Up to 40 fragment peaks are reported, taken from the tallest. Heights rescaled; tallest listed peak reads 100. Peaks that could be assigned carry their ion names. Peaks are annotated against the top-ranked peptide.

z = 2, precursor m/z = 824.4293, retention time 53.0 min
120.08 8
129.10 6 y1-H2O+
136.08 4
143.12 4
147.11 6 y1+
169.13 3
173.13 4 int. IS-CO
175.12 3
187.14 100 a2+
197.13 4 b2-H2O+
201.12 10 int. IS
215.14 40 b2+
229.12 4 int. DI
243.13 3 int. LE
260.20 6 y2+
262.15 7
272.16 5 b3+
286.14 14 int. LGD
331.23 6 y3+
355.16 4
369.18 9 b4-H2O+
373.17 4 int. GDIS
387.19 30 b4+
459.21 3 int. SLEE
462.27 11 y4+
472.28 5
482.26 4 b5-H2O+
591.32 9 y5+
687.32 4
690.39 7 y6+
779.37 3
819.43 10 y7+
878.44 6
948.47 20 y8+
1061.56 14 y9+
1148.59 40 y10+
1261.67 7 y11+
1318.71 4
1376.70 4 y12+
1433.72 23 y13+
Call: TLGDISLEEVEMALK
Confidence: very strong, 99%
Modifications: none | Chemical formula: C71H122N16O26S | Monoisotopic mass: 1646.8437 Da | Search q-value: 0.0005 | Source protein: Pyruvate:ferredoxin oxidoreductase and related 2-oxoacid:ferredoxin oxidoreductases, gamma subunit (porG, B5Y9E1) | Position in protein: 139-153 | Organism: Coprothermobacter proteolyticus | Precursor neutral mass: 1646.844 Da | Order taken from the database: T1-L2

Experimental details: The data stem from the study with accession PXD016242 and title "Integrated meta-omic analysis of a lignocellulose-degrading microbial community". Sample conditions: organism: SEM1b microbial consortium (Ruminiclostridium thermocellum, Coprothermobacter proteolyticus, Methanothermobacter thermautotrophicus and others); material: cells from culture; medium: spruce cellulose medium; time: 13 h. Cleavage enzyme: trypsin. The spectra come from Q Exactive, and fragmentation was by HCD.